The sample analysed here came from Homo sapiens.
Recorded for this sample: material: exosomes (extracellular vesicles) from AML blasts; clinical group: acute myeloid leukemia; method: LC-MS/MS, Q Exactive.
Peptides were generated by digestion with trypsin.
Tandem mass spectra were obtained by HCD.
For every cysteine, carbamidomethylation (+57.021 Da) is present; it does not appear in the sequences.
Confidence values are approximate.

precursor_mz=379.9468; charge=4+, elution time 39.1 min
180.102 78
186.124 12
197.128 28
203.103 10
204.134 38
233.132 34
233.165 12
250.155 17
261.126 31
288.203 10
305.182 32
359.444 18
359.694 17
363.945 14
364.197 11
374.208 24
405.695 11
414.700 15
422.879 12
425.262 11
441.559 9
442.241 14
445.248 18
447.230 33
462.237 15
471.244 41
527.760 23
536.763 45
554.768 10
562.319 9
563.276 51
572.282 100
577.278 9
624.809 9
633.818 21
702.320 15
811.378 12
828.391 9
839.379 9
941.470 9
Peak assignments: 204.134 is y(2) +GK | 305.182 is y(3) +T | 442.241 is y(4) +H | 828.391 is y(7) +DRD | 414.700 is y(7)(2+) | 941.470 is y(8) +L | 471.244 is y(8)(2+) | 536.763 is y(9)(2+) +M | 572.282 is y(10)(2+) +A | 261.126 is b(2) +IM[Oxidation] | 374.208 is b(3) +I | 445.248 is b(4) +A | 186.124 is y(2)-H2O | 405.695 is y(7)-H2O(2+) | 462.237 is y(8)-H2O(2+) | 527.760 is y(9)-H2O(2+) | 563.276 is y(10)-H2O(2+) | 197.128 is b(2)-CH4SO | 233.132 is a(2) | 363.945 is precursor-CH4SO(4+) | 364.197 is precursor-CH4SO(4+) isotope
ID: IM[Oxidation]IAMLDRDHTGK
Estimated probability: 99%
Lower-ranked matches: none close
Modifications: oxidation on M2
Chemical formula: C63H109N19O20S2
Calculated mass: 1515.7538 Da
Protein match: Grancalcin (GCA, P28676)
Protein positions: 96-108
Observed mass: 1515.758 Da
Residues the ladder does not order: I1-M2, D7-D9, G12-K13